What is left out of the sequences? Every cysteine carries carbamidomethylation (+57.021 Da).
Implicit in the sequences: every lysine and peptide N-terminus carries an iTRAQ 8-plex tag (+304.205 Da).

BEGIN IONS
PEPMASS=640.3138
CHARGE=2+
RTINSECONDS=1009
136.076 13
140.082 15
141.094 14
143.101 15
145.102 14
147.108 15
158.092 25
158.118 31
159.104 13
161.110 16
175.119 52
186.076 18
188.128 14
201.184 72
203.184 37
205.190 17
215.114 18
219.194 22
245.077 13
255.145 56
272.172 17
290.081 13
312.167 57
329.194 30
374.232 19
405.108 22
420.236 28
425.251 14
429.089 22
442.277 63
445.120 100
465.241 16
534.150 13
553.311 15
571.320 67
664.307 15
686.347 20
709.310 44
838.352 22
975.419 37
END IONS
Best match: CEDELGPR (99%)
PTMs: only the fixed ones; Chemical formula: C45[13C]7H86N15[15N]O19S; Matched intensity: 45%; Bonds covered: 7 of 7; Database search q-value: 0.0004; Source protein: RCG46046 (Astn1, A6ID38); Location: 1217-1224; Residues the ladder does not order: none
Peak assignments: y1 (175.119); y2 (272.172); y3 (329.194); y4 (442.277); y5 (571.320); y6 (686.347); b1 (465.241); b3 (709.310); b4 (838.352); y1-NH3 (158.092); y2-NH3 (255.145); y3-NH3 (312.167); y4-NH3 (425.251); y5-H2O (553.311); int(ED) (245.077)

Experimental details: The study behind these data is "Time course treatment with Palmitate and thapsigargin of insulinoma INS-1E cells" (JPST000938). The sample comes from Rattus rattus. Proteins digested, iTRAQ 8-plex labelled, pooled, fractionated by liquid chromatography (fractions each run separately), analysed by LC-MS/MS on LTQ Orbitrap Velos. Experimental condition: material: INS-1E insulinoma cells; strain: INS-1E. Enzymatic digestion was performed using trypsin. Fragment spectra were generated by HCD and measured on LTQ Orbitrap Velos.